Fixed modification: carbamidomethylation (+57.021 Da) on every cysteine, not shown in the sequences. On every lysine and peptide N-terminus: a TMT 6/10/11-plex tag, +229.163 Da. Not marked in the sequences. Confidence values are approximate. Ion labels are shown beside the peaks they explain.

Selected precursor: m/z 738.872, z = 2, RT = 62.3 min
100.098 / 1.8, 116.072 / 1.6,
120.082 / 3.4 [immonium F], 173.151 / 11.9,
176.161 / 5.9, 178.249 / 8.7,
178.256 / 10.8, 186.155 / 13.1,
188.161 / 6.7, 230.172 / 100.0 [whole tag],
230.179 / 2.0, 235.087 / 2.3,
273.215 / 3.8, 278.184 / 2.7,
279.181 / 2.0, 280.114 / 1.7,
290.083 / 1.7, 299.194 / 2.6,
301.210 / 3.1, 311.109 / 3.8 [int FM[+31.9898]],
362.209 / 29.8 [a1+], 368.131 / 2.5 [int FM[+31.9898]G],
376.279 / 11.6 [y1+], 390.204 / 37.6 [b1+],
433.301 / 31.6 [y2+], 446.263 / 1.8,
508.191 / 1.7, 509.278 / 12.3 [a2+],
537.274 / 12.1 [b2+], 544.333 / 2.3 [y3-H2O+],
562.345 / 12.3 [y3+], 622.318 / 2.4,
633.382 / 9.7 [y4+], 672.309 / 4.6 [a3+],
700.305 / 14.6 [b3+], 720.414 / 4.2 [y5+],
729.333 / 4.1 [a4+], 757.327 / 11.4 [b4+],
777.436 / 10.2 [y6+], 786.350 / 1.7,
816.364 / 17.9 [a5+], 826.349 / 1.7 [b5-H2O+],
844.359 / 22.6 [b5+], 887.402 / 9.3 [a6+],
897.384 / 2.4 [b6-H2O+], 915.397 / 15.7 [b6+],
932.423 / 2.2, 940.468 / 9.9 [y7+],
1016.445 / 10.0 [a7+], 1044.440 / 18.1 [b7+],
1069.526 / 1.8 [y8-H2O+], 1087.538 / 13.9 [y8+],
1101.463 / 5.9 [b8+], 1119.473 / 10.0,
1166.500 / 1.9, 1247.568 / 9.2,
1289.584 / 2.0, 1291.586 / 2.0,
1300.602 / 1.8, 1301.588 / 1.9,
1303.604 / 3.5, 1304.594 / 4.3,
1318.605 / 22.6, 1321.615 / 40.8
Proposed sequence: CFM[+31.9898]GSAEGK
Estimated probability: 90%
Mods: dioxidation on M3
Chemical formula: C56[13C]8H103N13[15N]2O20S2
Bond coverage: 8 of 8
Protein match: Glycine betaine methyltransferase (mtgB, Q24SP7)
Protein positions: 163-171
Organism: Desulfitobacterium hafniense
Observed mass: 1475.729 Da
Order not fixed by the main ion series: none

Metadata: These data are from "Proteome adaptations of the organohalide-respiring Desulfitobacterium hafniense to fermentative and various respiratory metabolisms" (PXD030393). Sampled organism(s): Desulfitobacterium hafniense DCB-2. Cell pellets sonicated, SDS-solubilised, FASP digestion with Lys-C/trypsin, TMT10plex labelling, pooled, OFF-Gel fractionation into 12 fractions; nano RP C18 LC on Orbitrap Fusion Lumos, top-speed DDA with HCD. Sample details: strain: DCB-2; material: cells; extract: OFF-Gel peptide fraction; fraction: 07. The digestion used trypsin. How were the spectra acquired? On Orbitrap Fusion Lumos, using HCD.